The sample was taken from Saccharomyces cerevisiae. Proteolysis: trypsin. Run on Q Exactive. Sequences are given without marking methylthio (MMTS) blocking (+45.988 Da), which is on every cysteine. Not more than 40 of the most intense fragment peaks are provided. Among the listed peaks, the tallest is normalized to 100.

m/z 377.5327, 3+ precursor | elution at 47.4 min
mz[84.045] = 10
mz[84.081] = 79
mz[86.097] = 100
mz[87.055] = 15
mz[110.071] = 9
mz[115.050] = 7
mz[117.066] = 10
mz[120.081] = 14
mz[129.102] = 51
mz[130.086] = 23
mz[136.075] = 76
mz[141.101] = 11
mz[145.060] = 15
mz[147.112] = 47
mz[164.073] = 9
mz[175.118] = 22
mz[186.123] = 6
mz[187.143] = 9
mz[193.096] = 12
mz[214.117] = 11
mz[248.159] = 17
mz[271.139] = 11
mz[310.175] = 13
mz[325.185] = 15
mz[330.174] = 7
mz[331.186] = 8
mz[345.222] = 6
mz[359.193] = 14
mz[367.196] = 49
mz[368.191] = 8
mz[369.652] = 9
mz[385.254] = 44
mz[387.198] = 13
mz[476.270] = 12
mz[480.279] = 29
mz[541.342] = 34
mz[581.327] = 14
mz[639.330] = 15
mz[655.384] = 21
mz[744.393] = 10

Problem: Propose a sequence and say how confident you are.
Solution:
- SGK(+114.04)YTLGYK - strong, 90%

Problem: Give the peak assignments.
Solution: 84.081 -> immonium K-NH3, 86.097 -> immonium L/I, 117.066 -> a2, 129.102 -> y1-H2O, 130.086 -> y1-NH3, 136.075 -> immonium Y, 145.060 -> b2, 147.112 -> y1, 310.175 -> y2, 367.196 -> y3, 387.198 -> b3, 480.279 -> y4, 581.327 -> y5, 744.393 -> y6

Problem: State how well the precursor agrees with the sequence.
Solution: Theory gives m/z 377.5329; the error is then -0.4 ppm.

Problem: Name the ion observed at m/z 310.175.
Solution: m/z 310.175 is identified as y2, representing the last 2 residues (YK), charge 1+.

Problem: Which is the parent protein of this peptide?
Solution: Large ribosomal subunit protein eL30 (RPL30, P14120), residues 20 to 28.

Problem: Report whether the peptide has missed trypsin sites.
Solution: Missed cleavages: none.